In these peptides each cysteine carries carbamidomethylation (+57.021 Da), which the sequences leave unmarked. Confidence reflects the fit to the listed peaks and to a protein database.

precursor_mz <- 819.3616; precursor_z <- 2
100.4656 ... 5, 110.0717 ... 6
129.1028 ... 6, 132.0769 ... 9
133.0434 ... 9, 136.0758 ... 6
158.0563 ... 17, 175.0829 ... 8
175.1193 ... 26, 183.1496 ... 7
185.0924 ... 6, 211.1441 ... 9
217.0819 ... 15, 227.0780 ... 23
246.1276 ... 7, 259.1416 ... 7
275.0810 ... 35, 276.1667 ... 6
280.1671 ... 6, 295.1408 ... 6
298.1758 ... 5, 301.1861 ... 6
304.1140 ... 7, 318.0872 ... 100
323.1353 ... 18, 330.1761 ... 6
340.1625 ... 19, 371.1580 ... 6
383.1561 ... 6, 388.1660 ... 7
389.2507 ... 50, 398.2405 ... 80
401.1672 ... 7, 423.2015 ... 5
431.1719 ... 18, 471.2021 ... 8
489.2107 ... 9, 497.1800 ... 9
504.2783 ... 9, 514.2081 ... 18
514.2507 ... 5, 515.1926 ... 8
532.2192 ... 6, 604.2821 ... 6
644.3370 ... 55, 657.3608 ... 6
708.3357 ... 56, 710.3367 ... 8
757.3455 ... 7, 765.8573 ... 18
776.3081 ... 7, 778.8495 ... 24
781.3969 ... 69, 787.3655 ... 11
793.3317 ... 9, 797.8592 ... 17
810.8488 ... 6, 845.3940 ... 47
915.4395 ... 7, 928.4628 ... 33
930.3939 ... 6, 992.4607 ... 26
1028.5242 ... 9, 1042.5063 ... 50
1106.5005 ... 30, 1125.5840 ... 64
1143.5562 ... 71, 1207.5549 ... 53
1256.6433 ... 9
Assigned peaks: 318.0872 -> b2+; 1143.5562 -> y10-CH4SO+; 781.3969 -> y7-CH4SO+; 708.3357 -> y6+; 644.3370 -> y6-CH4SO+; 1207.5549 -> y10+; 389.2507 -> y3+; 1042.5063 -> y9-CH4SO+; 845.3940 -> y7+; 928.4628 -> y8-CH4SO+; 1106.5005 -> y9+; 992.4607 -> y8+; 175.1193 -> y1+; 431.1719 -> b3+; 514.2081 -> b4-H2O+; 158.0563 -> b1+; 787.3655 -> p-CH4SO++; 793.3317 -> b6+; 1256.6433 -> y11-CH4SO+; 133.0434 -> Imm-C(cam); 489.2107 -> internal CLTN; 504.2783 -> y4+; 515.1926 -> b4-NH3+; 776.3081 -> b6-NH3+; 259.1416 -> y2-NH3+; 604.2821 -> y10++; 110.0717 -> Imm-H; 532.2192 -> b4+; 930.3939 -> b7+; 276.1667 -> y2+; 810.8488 -> p-NH3++; 423.2015 -> y7++
Top hit: [Carbamyl]-NCLTNFHGM[Oxidation]DLTR (confidence 90%)
Modifications: carbamylation on the N-terminus and oxidation on M9 | Monoisotopic mass: 1636.7086 Da | Error: +0.0 ppm | Backbone bonds with an ion: 11 of 12 | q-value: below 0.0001 | Precursor neutral mass: 1636.709 Da

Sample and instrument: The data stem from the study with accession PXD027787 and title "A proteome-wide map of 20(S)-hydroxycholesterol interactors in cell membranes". The biological material was derived from Mus musculus. Conditions of this sample: strain: NIH3T3; material: cell lysate; extract: biotinylated 20(S)-hydroxycholesterol probe pulldown. Proteolytic enzyme: trypsin. MS/MS fragmentation: HCD.